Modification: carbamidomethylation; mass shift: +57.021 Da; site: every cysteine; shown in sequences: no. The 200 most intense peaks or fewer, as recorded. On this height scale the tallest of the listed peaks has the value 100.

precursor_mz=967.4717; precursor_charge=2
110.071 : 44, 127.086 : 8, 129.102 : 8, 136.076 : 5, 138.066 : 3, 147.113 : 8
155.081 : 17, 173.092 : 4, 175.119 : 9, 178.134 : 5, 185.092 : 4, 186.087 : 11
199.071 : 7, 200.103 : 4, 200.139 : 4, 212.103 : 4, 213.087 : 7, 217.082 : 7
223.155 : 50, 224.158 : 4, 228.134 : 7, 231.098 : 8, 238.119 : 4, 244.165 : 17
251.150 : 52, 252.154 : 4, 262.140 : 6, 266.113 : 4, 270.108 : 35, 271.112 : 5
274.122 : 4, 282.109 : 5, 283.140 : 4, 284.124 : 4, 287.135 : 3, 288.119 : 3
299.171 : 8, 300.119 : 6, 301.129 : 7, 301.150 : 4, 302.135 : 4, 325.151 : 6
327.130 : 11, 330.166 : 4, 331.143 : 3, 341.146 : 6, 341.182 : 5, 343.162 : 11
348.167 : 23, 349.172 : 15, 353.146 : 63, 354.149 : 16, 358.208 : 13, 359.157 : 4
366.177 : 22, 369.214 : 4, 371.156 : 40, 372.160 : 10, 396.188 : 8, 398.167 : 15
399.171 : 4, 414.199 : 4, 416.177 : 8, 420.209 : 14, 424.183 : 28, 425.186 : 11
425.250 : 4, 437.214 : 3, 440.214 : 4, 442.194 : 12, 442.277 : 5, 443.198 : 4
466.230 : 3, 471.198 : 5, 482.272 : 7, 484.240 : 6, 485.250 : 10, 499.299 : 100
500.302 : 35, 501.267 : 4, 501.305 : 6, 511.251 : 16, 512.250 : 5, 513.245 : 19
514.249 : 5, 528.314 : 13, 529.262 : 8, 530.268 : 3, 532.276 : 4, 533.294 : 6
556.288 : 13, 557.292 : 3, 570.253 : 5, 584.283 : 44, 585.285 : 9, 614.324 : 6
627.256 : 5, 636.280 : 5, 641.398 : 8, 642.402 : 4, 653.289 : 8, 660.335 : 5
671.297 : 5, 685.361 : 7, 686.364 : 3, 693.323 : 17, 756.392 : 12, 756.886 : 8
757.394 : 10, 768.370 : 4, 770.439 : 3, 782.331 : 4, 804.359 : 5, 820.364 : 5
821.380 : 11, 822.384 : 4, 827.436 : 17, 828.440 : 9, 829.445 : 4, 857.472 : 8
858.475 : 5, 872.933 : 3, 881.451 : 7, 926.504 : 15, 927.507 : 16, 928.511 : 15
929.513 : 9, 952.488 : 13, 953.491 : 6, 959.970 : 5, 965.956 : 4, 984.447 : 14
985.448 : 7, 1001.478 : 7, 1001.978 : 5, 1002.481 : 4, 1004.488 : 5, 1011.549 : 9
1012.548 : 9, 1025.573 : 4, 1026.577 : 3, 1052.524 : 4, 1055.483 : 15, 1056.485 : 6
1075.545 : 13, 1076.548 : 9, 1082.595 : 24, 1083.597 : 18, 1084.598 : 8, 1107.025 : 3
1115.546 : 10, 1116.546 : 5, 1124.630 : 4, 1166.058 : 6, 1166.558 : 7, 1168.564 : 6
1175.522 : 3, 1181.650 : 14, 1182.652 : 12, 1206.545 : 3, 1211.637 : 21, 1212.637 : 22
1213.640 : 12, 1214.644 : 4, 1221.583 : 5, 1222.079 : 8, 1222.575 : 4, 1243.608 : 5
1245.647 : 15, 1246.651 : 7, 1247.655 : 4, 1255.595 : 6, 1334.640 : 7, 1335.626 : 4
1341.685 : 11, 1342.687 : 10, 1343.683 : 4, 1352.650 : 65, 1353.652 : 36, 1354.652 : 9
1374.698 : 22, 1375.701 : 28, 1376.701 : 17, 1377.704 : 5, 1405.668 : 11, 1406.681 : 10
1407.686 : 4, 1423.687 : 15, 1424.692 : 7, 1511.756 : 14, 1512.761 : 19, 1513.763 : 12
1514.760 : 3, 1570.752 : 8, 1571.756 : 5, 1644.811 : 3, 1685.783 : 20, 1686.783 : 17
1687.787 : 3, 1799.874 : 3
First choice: ETANLCGIM(+15.99)ASELGLNPK - very likely, 90%
Modified residues: oxidation on M9; Chemical formula: C80H136N22O29S2; Calculated monoisotopic mass: 1932.9285 Da; Error: +0.2 ppm; Intensity explained: 14%; Bond coverage: 12 of 17; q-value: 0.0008; Protein: Ribonuclease Y (rny, A0A2M8TSH2); Position in protein: 334-351; Neutral mass: 1932.929 Da; Order not shown by the fragments: E1-T2, A3-N4, G7-I8, M9-A10, G14-L15
Peak annotations:
* 147.11 = y1
* 244.17 = y2
* 358.21 = y3
* 528.31 = y5
* 641.40 = y6
* 770.44 = y7
* 857.47 = y8
* 1075.55 = y10
* 1245.65 = y12
* 231.10 = b2
* 416.18 = b4
* 529.26 = b5
* 129.10 = y1-H2O
* 341.18 = y3-NH3
* 1011.55 = y10-CH4SO
* 1124.63 = y11-CH4SO
* 1181.65 = y12-CH4SO
* 614.32 = y12-H2O 2+
* 1341.69 = y13-CH4SO
* 213.09 = b2-H2O
* 284.12 = b3-H2O
* 398.17 = b4-H2O
* 511.25 = b5-H2O
* 501.27 = a5
* 399.17 = b4-H2O iso1
* 512.25 = b5-H2O iso1
* 530.27 = b5 iso1
* 642.40 = y6 iso1
* 858.48 = y8 iso1
* 1012.55 = y10-CH4SO iso1
* 1076.55 = y10 iso1
* 1182.65 = y12-CH4SO iso1
* 1246.65 = y12 iso1
* 1247.66 = y12 iso2
* 1342.69 = y13-CH4SO iso1
* 1343.68 = y13-CH4SO iso2
Likely co-fragmented peptide: HLDFAPSLAYQCLASDK [z=2] - b2 251.15, y2 262.14, y3 349.17, b3 366.18, y4 420.21, b4 513.25, y5 533.29, b5 584.28, y6 693.32, b7 768.37, y7 821.38, b8 881.45, b9 952.49, y8 984.45, y9 1055.48, b10 1115.55, y10 1168.56, b11 1243.61, y11 1255.60, y12 1352.65, y13 1423.69, y14 1570.75, y15 1685.78

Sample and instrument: The sample originates from Prevotella intermedia ATCC 25611 = DSM 20706. Recorded for this sample: strain: ATCC 25611. Digest: trypsin. MS/MS acquired on Orbitrap Fusion Lumos.